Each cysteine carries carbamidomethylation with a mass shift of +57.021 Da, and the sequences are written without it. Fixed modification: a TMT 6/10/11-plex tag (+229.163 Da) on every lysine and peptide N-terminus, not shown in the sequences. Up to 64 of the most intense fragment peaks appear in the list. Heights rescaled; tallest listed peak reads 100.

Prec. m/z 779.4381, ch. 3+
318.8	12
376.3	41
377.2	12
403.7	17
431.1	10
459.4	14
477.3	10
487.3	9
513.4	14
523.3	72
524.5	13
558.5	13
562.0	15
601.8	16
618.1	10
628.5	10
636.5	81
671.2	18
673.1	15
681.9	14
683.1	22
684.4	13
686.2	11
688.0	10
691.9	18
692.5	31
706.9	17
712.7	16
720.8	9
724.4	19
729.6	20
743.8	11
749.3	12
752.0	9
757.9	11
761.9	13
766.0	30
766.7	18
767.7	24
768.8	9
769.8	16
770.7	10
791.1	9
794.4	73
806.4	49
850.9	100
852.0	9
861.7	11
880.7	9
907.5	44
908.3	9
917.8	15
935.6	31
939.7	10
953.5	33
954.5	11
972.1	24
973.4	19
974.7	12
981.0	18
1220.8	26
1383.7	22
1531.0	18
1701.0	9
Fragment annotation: {"y_1 +K": 376.3, "y_2 +M(ox)": 523.3, "y_3 +L": 636.5, "y_3++": 318.8, "y_4 +I": 749.3, "y_5 +G": 806.4, "y_6 +F": 953.5, "y_6++": 477.3, "b_3 +LGI": 513.4, "b_7": 935.6, "b_10 +LGD": 1220.8, "b_11 +Y": 1383.7, "b_11++": 692.5, "b_12++ +F": 766.0, "b_13++ +G": 794.4, "b_14 +I": 1701.0, "b_14++": 850.9, "b_15++ +L": 907.5, "b_16++ +M(ox)": 981.0, "b_16-H2O++": 972.1, "y_1 isotope": 377.2, "y_2 isotope": 524.5, "y_6 isotope": 954.5}
Sequence: LGITGTYLGDYFGILM(ox)K (prob. 99%)
Modified residues: oxidation on M16
Molecular formula: C104[13C]8H176N20[15N]2O29S
Error: +0.9 ppm
Share of listed intensity explained: 58%
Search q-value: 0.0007
Taxon: Paratrimastix pyriformis
Neutral mass: 2335.292 Da

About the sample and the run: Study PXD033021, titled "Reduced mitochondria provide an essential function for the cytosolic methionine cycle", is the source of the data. Material from Paratrimastix pyriformis was analysed. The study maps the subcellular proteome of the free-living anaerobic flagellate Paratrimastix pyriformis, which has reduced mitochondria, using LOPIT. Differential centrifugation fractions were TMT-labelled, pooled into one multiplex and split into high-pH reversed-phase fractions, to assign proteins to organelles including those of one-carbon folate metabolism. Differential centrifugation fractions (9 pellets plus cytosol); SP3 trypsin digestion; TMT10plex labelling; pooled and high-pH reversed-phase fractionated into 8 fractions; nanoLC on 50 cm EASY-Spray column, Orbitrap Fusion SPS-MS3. The sample: material: cells; tmt channels: differential centrifugation subcellular fractions (LOPIT). The proteins underwent trypsin digestion. Spectra were acquired by CID fragmentation; the instrument was Orbitrap Fusion. Expect fragment mass errors of up to 0.5 m/z.